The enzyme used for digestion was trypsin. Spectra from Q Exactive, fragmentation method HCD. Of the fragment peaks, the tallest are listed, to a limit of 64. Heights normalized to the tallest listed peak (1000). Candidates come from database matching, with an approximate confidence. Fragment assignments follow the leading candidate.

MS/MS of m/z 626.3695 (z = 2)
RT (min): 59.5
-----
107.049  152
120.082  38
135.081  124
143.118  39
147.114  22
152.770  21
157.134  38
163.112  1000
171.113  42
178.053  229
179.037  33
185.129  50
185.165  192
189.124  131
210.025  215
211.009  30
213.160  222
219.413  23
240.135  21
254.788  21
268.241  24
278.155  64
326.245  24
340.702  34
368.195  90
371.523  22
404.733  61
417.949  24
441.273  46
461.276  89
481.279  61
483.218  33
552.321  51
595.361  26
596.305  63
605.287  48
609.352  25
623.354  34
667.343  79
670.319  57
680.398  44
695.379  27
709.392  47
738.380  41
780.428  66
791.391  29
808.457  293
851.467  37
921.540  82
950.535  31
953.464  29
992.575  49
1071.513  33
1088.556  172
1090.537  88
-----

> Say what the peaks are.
[(189.124, "y2 +VA"), (213.160, "b2 +VL"), (326.245, "b3 +I"), (441.273, "b4 +D"), (680.398, "b7 +PAA"), (808.457, "b8 +Q"), (921.540, "b9 +L"), (992.575, "b10 +A"), (171.113, "y2-H2O"), (185.165, "a2"), (240.135, "internal PAA"), (368.195, "internal PAAQ"), (481.279, "internal PAAQL")]

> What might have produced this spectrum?
VLIDPAAQLAAVA
Confidence: 99%

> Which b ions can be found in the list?
b2, b3, b4, b7, b8, b9 and b10.